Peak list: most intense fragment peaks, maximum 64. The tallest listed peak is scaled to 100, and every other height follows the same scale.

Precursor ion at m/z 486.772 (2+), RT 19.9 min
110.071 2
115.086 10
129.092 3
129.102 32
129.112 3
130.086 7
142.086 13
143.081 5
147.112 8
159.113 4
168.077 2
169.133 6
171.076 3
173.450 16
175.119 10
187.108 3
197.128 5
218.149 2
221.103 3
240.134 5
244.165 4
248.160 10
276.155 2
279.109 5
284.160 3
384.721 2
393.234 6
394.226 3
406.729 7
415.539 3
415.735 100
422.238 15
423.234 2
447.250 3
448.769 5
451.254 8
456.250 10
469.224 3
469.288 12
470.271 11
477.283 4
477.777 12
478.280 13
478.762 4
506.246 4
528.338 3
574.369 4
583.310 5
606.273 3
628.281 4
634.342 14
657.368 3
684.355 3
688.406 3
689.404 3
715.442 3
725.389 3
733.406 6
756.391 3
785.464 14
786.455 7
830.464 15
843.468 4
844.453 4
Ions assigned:
* 147.112 = y1 +K
* 248.160 = y2 +T
* 506.246 = y4 +EE
* 634.342 = y5 +K
* 733.406 = y6 +V
* 830.464 = y7 +P
* 415.735 = y7^2
* 451.254 = y8^2 +A
* 143.081 = b2 +AA
* 240.134 = b3 +P
* 725.389 = b7
* 129.102 = y1-H2O
* 130.086 = y1-NH3
* 406.729 = y7-H2O^2
* 115.086 = a2
* 169.133 = internal PV-CO
* 197.128 = internal PV
* 583.310 = internal PVKEE
* 684.355 = internal PVKEET
Hits:
  AAPVKEETK (0.99)
Mods: none; Chemical formula: C42H73N11O15; Theoretical neutral mass: 971.5288 Da; Intensity explained: 51%; Cleavages seen: 7 of 8; Protein: Uncharacterized protein (CLOSTASPAR_03199, C0D1R0); Position in protein: 37-45; Observed mass: 971.529 Da; Residues whose order the peaks leave open: none

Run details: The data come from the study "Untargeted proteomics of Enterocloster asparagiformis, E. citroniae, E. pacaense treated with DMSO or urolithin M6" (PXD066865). Sample conditions: material: cell lysate; treatment: vehicle (DMSO); time: 4 h. The sample was digested using trypsin. Measured on Orbitrap Fusion.